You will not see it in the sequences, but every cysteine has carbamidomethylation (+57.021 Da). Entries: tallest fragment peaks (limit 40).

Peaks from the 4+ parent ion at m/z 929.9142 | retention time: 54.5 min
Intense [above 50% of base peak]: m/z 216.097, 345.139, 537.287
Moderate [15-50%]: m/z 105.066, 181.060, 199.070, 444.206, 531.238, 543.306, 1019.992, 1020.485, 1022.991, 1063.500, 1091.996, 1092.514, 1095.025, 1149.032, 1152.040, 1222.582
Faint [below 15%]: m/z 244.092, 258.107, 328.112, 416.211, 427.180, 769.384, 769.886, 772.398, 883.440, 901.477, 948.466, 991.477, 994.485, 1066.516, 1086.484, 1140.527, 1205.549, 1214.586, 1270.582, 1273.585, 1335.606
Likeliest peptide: SQEVSSTSNQENENGSGSEEVCYTVINHIPHQR (probable, 90%)
Molecular formula: C150H234N48O61S
Error: -3.4 ppm
Cleavages seen: 13 of 32
Protein's organism: Homo sapiens
Neutral mass: 3715.628 Da
Stretches of unproven order: S1-Q2, S6-E11, N12-E13, N14-G15, S18-E19, E20-V21, C22-I26, N27-I29, P30-R33
Fragment assignments: 537.29 = y4, 901.48 = y7, 769.38 = y12^2, 883.44 = y14^2, 991.48 = y16^2, 1019.99 = y17^2, 1063.50 = y18^2, 1149.03 = y20^2, 1270.58 = y22^2, 216.10 = b2, 345.14 = b3, 444.21 = b4, 531.24 = b5, 1140.53 = y20-NH3^2, 199.07 = b2-NH3, 328.11 = b3-NH3, 427.18 = b4-NH3, 416.21 = a4, 244.09 = internal EN, 258.11 = internal QE, 769.89 = y12^2 iso1, 1020.49 = y17^2 iso1

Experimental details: The biological source of the sample is Homo sapiens. Digestion was done with trypsin. Ion dissociation was performed by HCD.